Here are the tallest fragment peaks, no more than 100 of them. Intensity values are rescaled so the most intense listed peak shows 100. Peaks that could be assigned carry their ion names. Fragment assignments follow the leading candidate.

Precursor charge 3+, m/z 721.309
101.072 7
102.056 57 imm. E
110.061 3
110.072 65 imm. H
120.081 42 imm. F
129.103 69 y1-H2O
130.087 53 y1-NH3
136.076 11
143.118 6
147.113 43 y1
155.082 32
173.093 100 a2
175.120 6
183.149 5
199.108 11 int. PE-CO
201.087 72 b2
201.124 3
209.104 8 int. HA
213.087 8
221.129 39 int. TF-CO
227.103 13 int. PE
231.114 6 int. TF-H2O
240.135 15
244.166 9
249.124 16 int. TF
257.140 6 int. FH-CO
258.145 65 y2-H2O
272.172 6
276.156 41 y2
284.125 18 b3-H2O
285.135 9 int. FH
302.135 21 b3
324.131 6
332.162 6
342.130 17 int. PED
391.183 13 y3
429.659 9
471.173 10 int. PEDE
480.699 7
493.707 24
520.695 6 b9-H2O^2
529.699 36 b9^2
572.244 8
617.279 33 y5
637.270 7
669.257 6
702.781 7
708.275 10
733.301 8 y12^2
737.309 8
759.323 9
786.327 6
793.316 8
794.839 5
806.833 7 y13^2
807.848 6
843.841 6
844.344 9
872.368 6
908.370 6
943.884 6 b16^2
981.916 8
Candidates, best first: {"AETFTFHADIC[+57.0215]TLPEDEK with a calcium ion in place of two protons (+37.947 Da) (unlocalised)": "90%"}
From protein: Albumin (ALB, P35747)
Protein positions: 527-544
Organism: Equus caballus

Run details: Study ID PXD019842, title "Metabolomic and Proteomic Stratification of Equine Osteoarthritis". The sample material stems from Equus caballus. Sample details: material: synovial fluid; extract: native (no depletion). Digestion enzyme: trypsin. The spectra were recorded on Q Exactive.